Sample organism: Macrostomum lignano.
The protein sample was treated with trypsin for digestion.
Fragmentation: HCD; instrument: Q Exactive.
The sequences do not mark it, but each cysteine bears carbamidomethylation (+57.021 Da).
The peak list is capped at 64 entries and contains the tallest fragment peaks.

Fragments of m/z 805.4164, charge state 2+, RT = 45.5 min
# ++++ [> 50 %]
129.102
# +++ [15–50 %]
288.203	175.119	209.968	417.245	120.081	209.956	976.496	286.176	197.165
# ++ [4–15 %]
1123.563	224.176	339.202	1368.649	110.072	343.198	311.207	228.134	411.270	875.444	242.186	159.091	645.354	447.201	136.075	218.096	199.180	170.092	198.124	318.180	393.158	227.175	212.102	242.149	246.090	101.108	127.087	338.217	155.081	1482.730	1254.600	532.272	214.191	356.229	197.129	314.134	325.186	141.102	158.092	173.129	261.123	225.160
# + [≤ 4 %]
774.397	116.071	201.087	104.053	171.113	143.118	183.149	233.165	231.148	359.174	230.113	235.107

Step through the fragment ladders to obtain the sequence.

The uncharged mass of the precursor at m/z 805.4164 (2+) is 1608.818 Da.

The y series is read from the C-terminus and starts from water plus a proton (19.018):
y1 175.119: +156.101 = R
y2 288.203: +113.084 = L/I
y3 417.245: +129.042 = E
y4 532.272: +115.027 = D
y5 645.354: +113.082 = L/I
y6 774.397: +129.043 = E
y7 875.444: +101.047 = T
y8 976.496: +101.052 = T
y9 1123.563: +147.067 = F
y10 1254.600: +131.037 = M
y11 1368.649: +114.049 = N
Gap between the last y ion and the whole peptide (MH+): 241.18 = a mass that would fit K + L/I

b ladder as read from the N-terminus, with a proton (1.007) as the base:
b2 242.186: +241.179 = a mass that would fit K + L/I
b3 356.229: +114.043 = N

That gives [gap 241.179]NMFTTELDELR; these steps do not settle the rest. Each L may be isoleucine.

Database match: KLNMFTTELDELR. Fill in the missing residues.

KL accounts for the 241.179 gap (calc. 241.179).
Calculated mass 1608.818 Da; observed 1608.818 Da.

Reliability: 99%
Annotation: 101.108 a1; 104.053 immonium M; 120.081 immonium F; 158.092 y1-NH3; 175.119 y1; 214.191 a2; 224.176 b2-H2O; 225.160 b2-NH3; 242.186 b2; 288.203 y2; 338.217 b3-H2O; 339.202 b3-NH3; 356.229 b3; 359.174 int LNM; 393.158 int NMF; 417.245 y3; 532.272 y4; 645.354 y5; 774.397 y6; 875.444 y7; 976.496 y8; 1123.563 y9; 1254.600 y10; 1368.649 y11